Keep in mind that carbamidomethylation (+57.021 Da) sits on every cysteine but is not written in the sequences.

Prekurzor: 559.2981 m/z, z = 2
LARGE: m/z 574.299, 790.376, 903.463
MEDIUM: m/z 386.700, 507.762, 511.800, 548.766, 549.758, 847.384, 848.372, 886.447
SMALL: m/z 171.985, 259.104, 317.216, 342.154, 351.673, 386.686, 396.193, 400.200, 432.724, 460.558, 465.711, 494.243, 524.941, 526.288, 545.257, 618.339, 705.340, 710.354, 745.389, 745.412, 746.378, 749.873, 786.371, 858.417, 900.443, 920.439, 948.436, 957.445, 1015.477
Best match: TLISEPCGIK (confident, 99%)
Mods: only the fixed ones
Monoisotopic mass: 1116.5849 Da
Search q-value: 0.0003
Protein: Protein arginine N-methyltransferase 3 (PRMT3, O60678)
Location: 411-420
Protein's organism: Homo sapiens
Observed mass: 1116.582 Da
Order not shown by the fragments: T1-L2, S4-E5, P6-C7, I9-K10
Marked peaks: {"317.22": "y3", "386.69": "y7-H2O 2+", "526.29": "b5-H2O", "574.30": "y5", "790.38": "y7", "858.42": "b8", "886.45": "y8-NH3", "903.46": "y8"}

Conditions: This sample is of Homo sapiens origin. Recorded for this sample: strain: FreeStyle 293-F; material: cells; treatment: biotinylated GCGR agonist; dose: 1 µM; time: 10 min. Proteolysis was carried out with trypsin.